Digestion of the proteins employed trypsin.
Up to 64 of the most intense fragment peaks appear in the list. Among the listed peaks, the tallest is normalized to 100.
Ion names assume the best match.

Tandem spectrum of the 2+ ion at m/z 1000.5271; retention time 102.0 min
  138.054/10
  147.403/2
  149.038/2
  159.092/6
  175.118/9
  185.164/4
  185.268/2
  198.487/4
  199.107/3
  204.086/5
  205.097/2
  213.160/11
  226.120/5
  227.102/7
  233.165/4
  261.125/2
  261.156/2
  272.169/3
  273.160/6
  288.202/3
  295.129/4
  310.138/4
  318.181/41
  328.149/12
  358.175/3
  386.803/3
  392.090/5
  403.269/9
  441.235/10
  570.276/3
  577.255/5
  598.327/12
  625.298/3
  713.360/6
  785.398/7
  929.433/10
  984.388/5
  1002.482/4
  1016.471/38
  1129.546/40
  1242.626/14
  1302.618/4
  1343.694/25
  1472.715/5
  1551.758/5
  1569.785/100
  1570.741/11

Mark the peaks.
175.12 y1, 288.20 y2, 598.33 y4, 713.36 y5, 929.43 y7, 1016.47 y8, 1129.55 y9, 1242.63 y10, 1343.69 y11, 1472.72 y12, 1569.79 y13, 785.40 y13²⁺, 318.18 b3, 1551.76 y13-H2O, 199.11 internal PE-CO, 205.10 internal GF, 227.10 internal PE, 310.14 internal PET-H2O, 328.15 internal PET, 441.24 internal LPET

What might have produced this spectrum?
1. LGFLPETIISTDDFYLR [confident, 99%]

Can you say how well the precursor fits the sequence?
From the calculated m/z, 1000.5224, an error of +4.7 ppm follows.

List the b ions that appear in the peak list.
b3.